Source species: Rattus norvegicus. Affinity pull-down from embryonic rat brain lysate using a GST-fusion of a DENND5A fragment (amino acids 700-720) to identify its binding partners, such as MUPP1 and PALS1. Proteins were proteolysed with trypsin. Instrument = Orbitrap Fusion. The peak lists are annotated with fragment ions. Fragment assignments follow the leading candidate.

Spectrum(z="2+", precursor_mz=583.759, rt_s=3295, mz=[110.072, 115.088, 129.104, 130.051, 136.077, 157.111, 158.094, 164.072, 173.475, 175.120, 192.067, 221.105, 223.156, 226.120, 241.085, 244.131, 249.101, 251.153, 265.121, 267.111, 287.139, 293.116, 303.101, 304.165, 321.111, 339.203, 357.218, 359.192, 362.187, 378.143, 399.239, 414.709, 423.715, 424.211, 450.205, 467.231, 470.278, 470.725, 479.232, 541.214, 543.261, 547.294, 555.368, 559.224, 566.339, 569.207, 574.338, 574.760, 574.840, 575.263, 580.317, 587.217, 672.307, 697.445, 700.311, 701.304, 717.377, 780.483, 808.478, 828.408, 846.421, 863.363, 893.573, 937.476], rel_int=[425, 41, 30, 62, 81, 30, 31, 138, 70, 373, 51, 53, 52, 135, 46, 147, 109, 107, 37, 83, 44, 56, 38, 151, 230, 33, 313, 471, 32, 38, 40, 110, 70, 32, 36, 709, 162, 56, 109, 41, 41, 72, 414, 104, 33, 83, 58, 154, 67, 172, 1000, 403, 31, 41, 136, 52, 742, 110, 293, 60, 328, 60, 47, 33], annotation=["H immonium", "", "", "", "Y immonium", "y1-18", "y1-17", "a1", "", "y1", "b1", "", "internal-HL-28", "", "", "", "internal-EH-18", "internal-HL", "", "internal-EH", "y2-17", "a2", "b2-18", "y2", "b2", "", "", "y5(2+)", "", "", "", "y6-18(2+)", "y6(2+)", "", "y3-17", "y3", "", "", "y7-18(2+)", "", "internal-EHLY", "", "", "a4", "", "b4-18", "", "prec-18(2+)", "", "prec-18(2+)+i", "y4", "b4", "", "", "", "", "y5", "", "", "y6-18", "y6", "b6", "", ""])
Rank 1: (+27.99)-YEEHLYER (confidence 90%)
Mods: formylation on the N-terminus
Formula: C52H71N13O18
Share of listed intensity explained: 71%
Bonds covered: 7 of 7
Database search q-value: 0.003
Precursor neutral mass: 1165.503 Da